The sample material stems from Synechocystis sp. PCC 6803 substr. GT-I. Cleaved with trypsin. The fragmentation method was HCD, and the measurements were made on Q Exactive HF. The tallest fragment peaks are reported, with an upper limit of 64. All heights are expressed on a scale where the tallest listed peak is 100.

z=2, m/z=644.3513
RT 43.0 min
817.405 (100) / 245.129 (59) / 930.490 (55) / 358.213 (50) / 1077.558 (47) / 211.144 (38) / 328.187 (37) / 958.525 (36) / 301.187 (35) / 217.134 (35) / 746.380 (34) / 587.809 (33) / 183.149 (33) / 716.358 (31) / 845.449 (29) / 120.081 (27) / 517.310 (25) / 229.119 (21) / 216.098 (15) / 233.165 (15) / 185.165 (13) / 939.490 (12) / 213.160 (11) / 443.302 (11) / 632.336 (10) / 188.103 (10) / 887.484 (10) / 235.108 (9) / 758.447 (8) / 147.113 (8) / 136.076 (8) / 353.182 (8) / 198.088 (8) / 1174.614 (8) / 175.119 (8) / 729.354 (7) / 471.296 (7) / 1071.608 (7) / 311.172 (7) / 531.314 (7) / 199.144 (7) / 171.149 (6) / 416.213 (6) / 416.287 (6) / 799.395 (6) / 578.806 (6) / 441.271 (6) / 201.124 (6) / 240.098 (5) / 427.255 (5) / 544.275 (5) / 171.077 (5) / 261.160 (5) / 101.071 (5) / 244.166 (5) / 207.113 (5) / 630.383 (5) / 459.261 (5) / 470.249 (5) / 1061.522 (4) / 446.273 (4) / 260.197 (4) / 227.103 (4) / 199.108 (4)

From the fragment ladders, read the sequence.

Charge 2+ and m/z 644.3513 put the neutral mass of the precursor at 1286.688 Da.

With water plus a proton (19.018) as the starting point, the y ladder from the C-terminus reads:
y1 147.113: +128.095 = K
y2 244.166: +97.053 = P
y3 301.187: +57.021 = G
y4 416.213: +115.026 = D
y5 544.275: +128.062 = Q
y7 716.358: +172.083 = tentatively A + T, order unknown
y8 817.405: +101.047 = T
y9 930.490: +113.085 = L/I
y10 1077.558: +147.068 = F
y11 1174.614: +97.056 = P
Step from the last y ion to MH+: 113.08 = L/I

b series, reading in from the N-terminus, initial value a proton (1.007):
b2 211.144: +210.137 = tentatively L/I + P, order unknown
b3 358.213: +147.069 = F
b4 471.296: +113.083 = L/I

These singly charged ions give only part of the sequence: LPFLT[172.083 Da]QDGPK. Each L may be isoleucine.

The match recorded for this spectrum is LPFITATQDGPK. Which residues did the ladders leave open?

Gap 172.083 -> AT (172.085)
Peptide mass: 1286.687 Da (calculated).

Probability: 99%
Assignments: 101.07 immonium Q | 120.08 immonium F | 147.11 y1 | 183.15 a2 | 211.14 b2 | 217.13 internal PF-CO | 233.17 internal FI-CO | 244.17 y2 | 245.13 internal PF | 261.16 internal FI | 301.19 y3 | 358.21 b3 | 416.21 y4 | 443.30 a4 | 459.26 internal PFIT | 471.30 b4 | 544.28 y5 | 578.81 y11-H2O++ | 587.81 y11++ | 716.36 y7 | 799.40 y8-H2O | 817.41 y8 | 930.49 y9 | 1077.56 y10 | 1174.61 y11